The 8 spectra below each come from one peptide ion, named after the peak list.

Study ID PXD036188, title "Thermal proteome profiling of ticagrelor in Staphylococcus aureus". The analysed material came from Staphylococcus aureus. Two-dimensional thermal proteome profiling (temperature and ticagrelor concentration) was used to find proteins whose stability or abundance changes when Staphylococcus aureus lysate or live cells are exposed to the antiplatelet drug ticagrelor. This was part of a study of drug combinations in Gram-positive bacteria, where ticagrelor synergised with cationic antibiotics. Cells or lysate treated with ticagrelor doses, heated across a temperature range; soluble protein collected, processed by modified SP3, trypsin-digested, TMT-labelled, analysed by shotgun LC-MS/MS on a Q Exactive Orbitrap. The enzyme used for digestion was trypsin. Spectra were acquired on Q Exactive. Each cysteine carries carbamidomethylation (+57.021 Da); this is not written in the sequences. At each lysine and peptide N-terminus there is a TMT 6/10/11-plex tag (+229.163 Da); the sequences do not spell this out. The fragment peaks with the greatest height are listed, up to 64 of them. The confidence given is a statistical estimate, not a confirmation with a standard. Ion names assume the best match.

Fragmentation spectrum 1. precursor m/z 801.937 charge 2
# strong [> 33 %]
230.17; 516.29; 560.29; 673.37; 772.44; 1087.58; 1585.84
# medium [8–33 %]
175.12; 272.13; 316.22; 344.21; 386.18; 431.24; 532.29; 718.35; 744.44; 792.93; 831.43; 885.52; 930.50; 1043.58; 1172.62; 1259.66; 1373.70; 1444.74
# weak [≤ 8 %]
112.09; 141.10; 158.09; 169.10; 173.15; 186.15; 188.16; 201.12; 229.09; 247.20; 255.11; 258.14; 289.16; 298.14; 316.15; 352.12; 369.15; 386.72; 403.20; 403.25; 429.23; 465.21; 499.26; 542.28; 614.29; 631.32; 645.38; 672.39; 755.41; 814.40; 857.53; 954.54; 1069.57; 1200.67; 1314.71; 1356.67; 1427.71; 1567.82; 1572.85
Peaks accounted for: y4 516.29, b5 772.44, b4 673.37, b8 1087.58, b3 560.29, cleaved tag 230.17, b6 885.52, y1 175.12, b1 344.21, y9 1043.58, y7 831.43, y11 1259.66, y8 930.50, y6 718.35, precursor-18^2+ 792.93, b2 431.24, y2-17 272.13, a3 532.29, y3-17 386.18, y10 1172.62, a1 316.22, a5 744.44, a4 645.38, a2 403.25, imm(R-17) 112.09, y1-17 158.09, y4-17 499.26, y5 631.32, y2 289.16, y3 403.20, b8-18 1069.57, b9 1200.67, internal-ISD 316.15, b10 1314.71, b5-17 755.41, internal-SELV 429.23, internal-NN 229.09, y7-17 814.40, y5-17 614.29, internal-ISD-18 298.14, internal-IS 201.12, a6 857.53, b3-18 542.28, b7-18 954.54
Sequence: NSELVISDINNR
How sure: 99%
Modifications: only the fixed ones
Formula: C64[13C]4H116N19[15N]O24
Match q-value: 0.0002

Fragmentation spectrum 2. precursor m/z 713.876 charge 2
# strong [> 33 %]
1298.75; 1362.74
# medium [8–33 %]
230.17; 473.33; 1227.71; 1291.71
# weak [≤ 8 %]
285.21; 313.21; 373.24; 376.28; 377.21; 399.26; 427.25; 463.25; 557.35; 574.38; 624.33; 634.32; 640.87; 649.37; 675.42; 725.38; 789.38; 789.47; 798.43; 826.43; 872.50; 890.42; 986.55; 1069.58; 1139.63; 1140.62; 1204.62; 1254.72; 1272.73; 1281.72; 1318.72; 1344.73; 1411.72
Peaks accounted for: y2 473.33, cleaved tag 230.17, y3 574.38, b6-64 890.42, y7-64 986.55, y5 789.47, y3-17 557.35, y4 675.42, y1 376.28, b2-64 427.25, b1 377.21, a2 463.25, y6-64 872.50, b5-64 789.38
Sequence: M[+15.9949]NM[+15.9949]NTTPK
How sure: 90%
Modifications: oxidation on M1 and oxidation on M3
Formula: C53[13C]8H105N13[15N]2O19S2
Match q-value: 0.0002

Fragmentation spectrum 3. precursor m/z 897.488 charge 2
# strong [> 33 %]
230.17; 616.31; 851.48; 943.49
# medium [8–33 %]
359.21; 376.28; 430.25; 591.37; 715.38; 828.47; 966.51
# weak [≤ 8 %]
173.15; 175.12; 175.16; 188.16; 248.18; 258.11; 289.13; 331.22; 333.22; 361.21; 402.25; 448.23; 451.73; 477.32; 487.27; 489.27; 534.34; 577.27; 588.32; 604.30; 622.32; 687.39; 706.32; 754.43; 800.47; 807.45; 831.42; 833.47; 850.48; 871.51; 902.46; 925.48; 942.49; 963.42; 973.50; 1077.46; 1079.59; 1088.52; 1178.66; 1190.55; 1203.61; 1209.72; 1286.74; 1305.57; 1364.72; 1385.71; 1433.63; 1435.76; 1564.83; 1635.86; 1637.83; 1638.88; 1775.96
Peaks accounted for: y6 851.48, b7 943.49, b4 616.31, cleaved tag 230.17, b5 715.38, b1 359.21, y4 591.37, b6 828.47, y7 966.51, y1 376.28, b2 430.25, a4 588.32, y8 1079.59, y3 534.34, a1 331.22, a5 687.39, b3 487.27, y5 754.43, y2 477.32, y6-18 833.47, a2 402.25, y12 1435.76, y9 1178.66, y11 1364.72, b7-18 925.48, b9 1203.61, a6 800.47, internal-AGE 258.11
Sequence: EAGEVIDPYGGTK
How sure: 99%
Modifications: only the fixed ones
Formula: C74[13C]8H130N16[15N]2O26
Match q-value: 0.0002

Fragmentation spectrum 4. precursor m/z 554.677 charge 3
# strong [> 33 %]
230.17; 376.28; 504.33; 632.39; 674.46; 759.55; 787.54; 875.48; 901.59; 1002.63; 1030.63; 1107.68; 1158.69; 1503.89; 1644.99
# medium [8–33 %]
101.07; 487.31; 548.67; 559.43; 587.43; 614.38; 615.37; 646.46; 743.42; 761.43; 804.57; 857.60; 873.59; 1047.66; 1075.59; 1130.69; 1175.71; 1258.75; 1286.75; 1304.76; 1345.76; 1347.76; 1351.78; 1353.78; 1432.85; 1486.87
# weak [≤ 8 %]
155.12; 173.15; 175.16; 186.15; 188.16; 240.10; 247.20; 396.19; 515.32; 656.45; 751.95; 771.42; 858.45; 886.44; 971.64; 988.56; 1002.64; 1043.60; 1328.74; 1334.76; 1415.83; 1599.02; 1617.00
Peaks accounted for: cleaved tag 230.17, a3 759.55, b5 1030.63, y1 376.28, b4 901.59, b2 674.46, y2 504.33, b6 1158.69, a5 1002.63, y5 875.48, b3 787.54, y3 632.39, a2 646.46, b1 587.43, b7 1286.75, a6 1130.69, precursor-18^3+ 548.67, y4 761.43, y3-17 615.37, a1 559.43, y7 1075.59, a4 873.59, y2-17 487.31, y4-18 743.42, a7 1258.75, imm(Q) 101.07, y3-18 614.38, y6 988.56, y5-17 858.45, b2-18 656.45
Sequence: KSINEQQK
How sure: 99%
Modifications: only the fixed ones
Formula: C64[13C]12H131N16[15N]3O21
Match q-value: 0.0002

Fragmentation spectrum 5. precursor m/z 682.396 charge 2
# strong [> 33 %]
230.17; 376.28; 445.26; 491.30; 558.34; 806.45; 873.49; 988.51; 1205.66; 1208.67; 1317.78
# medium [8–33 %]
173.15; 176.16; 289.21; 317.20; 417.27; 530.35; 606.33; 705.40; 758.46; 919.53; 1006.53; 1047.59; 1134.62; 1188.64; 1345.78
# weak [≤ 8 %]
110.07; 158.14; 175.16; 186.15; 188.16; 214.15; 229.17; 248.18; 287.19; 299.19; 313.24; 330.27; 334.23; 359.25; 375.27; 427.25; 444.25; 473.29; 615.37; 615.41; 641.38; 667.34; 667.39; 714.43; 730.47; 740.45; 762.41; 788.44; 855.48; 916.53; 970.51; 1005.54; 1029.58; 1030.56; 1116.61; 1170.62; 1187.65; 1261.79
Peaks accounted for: cleaved tag 230.17, y1 376.28, b2 445.26, y2 491.30, b7 988.51, b6 873.49, y5 806.45, b3 558.34, y3 606.33, b1 317.20, a3 530.35, y6 919.53, y4 705.40, b5 758.46, a2 417.27, a1 289.21, y7 1047.59, b5-18 740.45, b4-18 641.38, b2-18 427.25, y7-17 1030.56, a5 730.47, y5-18 788.44, b7-18 970.51, y7-18 1029.58, y2-18 473.29, b6-18 855.48, y1-17 359.25
Sequence: SQITVDDK
How sure: 99%
Modifications: only the fixed ones
Formula: C53[13C]8H104N12[15N]2O20
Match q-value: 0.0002
Source protein: Serine-aspartate repeat-containing protein D (sdrD, Q99W47)
Position in protein: 279-286

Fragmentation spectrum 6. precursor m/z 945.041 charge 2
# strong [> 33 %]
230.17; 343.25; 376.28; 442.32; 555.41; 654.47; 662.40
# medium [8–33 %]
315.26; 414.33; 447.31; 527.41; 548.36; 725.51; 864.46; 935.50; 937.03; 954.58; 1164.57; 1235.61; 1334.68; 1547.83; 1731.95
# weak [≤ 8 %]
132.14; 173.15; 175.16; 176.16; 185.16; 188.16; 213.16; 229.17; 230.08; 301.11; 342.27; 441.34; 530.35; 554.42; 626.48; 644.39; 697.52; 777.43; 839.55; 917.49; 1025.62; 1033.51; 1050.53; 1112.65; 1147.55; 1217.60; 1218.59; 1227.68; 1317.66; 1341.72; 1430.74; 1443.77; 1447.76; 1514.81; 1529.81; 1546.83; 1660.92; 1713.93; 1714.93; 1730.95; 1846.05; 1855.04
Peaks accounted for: b2 442.32, cleaved tag 230.17, b1 343.25, b3 555.41, b4 654.47, y4 662.40, y1 376.28, a1 315.26, y7 935.50, y2 447.31, y10 1235.61, b5 725.51, b7 954.58, a2 414.33, y11 1334.68, y6 864.46, y3 548.36, y9 1164.57, a3 527.41, y12 1447.76, y5 777.43, y8 1050.53, b10 1227.68, b6 839.55, a4 626.48, b8 1025.62, y13 1546.83, y10-17 1218.59, y11-17 1317.66, internal-VI 213.16, y9-17 1147.55, internal-VI-28 185.16, y12-17 1430.74, internal-AND 301.11, b9 1112.65, y4-18 644.39, y7-18 917.49, b11 1341.72, y10-18 1217.60, y8-17 1033.51, y13-17 1529.81, y3-18 530.35, a5 697.52, internal-ND 230.08
Sequence: LVIVANDASDNTAK
How sure: 99%
Modifications: only the fixed ones
Formula: C76[13C]8H143N19[15N]2O27
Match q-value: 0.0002

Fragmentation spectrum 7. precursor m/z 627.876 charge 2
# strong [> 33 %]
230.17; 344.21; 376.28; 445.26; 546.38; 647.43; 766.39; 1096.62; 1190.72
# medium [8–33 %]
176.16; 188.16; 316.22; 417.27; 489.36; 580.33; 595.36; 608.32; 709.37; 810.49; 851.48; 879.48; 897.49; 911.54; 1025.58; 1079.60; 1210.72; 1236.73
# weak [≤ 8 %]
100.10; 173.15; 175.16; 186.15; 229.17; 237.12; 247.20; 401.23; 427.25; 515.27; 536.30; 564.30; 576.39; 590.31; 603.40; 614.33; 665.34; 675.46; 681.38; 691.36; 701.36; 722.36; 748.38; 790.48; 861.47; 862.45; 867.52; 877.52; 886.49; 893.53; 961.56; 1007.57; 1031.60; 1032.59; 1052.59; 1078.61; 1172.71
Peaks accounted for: cleaved tag 230.17, y1 376.28, y4 647.43, y3 546.38, b1 344.21, b5 766.39, b2 445.26, b3 608.32, y5 810.49, y6 911.54, b6 879.48, b4 709.37, a2 417.27, a6 851.48, y2 489.36, a1 316.22, a3 580.33, a4 681.38, b3-18 590.31, b5-18 748.38, b2-18 427.25, y6-18 893.53, b4-18 691.36, b6-17 862.45, b6-18 861.47
Sequence: NTYTGIK
How sure: 99%
Modifications: only the fixed ones
Formula: C51[13C]8H97N11[15N]2O16
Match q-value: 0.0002

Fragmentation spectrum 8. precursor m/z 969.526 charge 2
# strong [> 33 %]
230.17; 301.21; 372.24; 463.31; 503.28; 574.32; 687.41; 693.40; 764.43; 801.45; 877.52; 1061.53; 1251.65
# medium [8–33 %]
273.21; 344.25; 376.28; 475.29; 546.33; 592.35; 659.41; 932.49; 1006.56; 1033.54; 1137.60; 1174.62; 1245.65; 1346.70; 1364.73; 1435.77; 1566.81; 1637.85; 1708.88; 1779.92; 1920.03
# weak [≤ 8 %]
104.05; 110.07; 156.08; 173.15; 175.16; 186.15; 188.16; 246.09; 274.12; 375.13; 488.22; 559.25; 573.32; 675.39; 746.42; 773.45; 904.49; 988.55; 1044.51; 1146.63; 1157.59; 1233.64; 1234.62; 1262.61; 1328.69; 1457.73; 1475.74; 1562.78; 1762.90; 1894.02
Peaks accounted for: b4 574.32, cleaved tag 230.17, b3 503.28, b2 372.24, y2 463.31, b8 1061.53, b6 801.45, y5 764.43, b5 687.41, b1 301.21, y4 693.40, y9 1251.65, y6 877.52, y1 376.28, b7 932.49, b9 1174.62, y7 1006.56, y3 592.35, y8 1137.60, y10 1364.73, a1 273.21, y11 1435.77, b10 1245.65, a2 344.25, a4 546.33, a3 475.29, y12 1566.81, y13 1637.85, b11 1346.70, a5 659.41, a8 1033.54, y7-18 988.55, a6 773.45, b12 1475.74, b8-17 1044.51, y9-17 1234.62, a7 904.49, b12-18 1457.73, y5-18 746.42, internal-NME 375.13, internal-LNME 488.22, y4-18 675.39, a9 1146.63, b13 1562.78, internal-NM 246.09, b11-18 1328.69, b9-17 1157.59, internal-AMA 274.12, y9-18 1233.64, imm(M) 104.05
Sequence: AAMALNMEIATESK
How sure: 99%
Modifications: only the fixed ones
Formula: C77[13C]8H146N18[15N]2O26S2
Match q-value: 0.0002